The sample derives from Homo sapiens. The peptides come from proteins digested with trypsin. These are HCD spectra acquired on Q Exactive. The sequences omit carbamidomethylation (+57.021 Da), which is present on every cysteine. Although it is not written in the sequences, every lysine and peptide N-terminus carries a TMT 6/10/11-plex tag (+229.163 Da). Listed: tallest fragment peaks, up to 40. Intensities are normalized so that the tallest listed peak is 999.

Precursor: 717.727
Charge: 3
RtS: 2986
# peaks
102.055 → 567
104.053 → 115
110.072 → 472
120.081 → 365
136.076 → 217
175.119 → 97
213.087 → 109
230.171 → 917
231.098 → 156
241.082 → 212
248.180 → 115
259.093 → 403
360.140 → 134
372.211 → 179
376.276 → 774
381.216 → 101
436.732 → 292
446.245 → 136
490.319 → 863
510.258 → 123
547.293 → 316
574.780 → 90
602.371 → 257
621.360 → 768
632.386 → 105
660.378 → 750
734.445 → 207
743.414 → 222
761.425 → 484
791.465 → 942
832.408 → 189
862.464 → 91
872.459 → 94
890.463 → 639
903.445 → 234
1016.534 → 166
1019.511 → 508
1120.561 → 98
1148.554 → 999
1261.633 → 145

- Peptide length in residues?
  It has 15 residues.

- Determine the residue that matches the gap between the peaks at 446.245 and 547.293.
  Subtraction gives 101.048, which matches the residue mass of threonine (T) (101.048).

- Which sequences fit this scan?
  SETITEEELVGLMNK (very strong, 99%)

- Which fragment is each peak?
  376.276	y1
490.319	y2
621.360	y3
734.445	y4
791.465	y5
446.245	b2
547.293	b3
660.378	b4
761.425	b5
890.463	b6
1019.511	b7
1148.554	b8
1261.633	b9
743.414	b5-H2O
872.459	b6-H2O
632.386	a4
1120.561	a8
213.087	int ET-H2O
231.098	int ET
241.082	int EE-H2O
259.093	int EE
360.140	int TEE
102.055	immonium E
104.053	immonium M
230.171	cleaved tag